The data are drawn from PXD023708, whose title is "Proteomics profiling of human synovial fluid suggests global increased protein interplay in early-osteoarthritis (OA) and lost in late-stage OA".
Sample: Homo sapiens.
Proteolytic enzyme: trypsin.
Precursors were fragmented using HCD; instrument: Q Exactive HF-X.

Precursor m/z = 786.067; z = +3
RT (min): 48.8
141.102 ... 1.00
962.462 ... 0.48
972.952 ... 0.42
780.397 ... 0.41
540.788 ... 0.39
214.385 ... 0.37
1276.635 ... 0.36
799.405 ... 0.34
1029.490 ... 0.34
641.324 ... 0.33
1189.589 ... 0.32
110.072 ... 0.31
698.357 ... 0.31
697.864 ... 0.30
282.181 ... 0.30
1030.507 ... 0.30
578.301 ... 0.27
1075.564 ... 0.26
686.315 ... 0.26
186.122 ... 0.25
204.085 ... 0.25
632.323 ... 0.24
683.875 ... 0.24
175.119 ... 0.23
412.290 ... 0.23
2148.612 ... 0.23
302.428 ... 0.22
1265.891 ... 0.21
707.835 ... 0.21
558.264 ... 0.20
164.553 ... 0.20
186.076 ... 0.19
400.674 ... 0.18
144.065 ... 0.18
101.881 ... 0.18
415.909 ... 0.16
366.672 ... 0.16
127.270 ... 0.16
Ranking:
* K(cam)LISVDTEHSNIYLQNGPDR: 0.65
* (cam)-KLISVDTEHSNIYLQNGPDR: 0.20
Positional isomers that this scan does not fully resolve.
Taxon: Homo sapiens
Precursor neutral mass: 2355.179 Da
What each peak is (top candidate): imm H = 110.072 | b2-H2O^2 = 141.102 | y1 = 175.119 | b2-NH3 = 282.181 | b3 = 412.290 | b9^2 = 540.788 | y5 = 558.264 | b11-H2O^2 = 632.323 | b11^2 = 641.324 | y6 = 686.315 | b12^2 = 697.864 | prec-NH3^3 = 780.397 | y7 = 799.405 | y8 = 962.462 | y17^2 = 972.952 | y18^2 = 1029.490 | y9 = 1075.564 | y10 = 1189.589 | y11 = 1276.635